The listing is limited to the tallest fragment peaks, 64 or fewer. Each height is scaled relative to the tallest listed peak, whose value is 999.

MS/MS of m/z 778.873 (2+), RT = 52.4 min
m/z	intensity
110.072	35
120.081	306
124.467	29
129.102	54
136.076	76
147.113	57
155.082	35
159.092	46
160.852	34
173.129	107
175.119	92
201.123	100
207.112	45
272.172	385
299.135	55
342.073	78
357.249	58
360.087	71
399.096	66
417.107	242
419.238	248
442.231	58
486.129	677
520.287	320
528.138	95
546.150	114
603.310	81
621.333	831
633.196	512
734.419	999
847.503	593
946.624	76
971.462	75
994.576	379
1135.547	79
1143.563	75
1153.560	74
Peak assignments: {"y1": 175.12, "y2": 272.17, "y3": 419.24, "y4": 520.29, "y5": 621.33, "y6": 734.42, "y7": 847.50, "y8": 994.58, "immonium F": 120.08}
Match: [+42.0106]-C[+57.0215]SEGSFLLTTFPR
Confidence: confident
Other contenders: none
Mods: acetylation on the N-terminus and carbamidomethylation on C1 | Formula: C69H105N17O22S | Calculated mass: 1555.7341 Da | Explained intensity: 57% | Bond coverage: 8 of 12 | Source protein: Non-POU domain-containing octamer-binding protein (NONO, Q15233) | Taxon: Homo sapiens | Order not shown by the fragments: C1-S5

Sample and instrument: Sample organism: Homo sapiens. The sample: run type: fraction series; strain: Hep3B; material: cells; health: hepatocellular carcinoma; method: Q Exactive, data-dependent LC-MS/MS; fraction: fraction 16. Fragment ions were generated by HCD.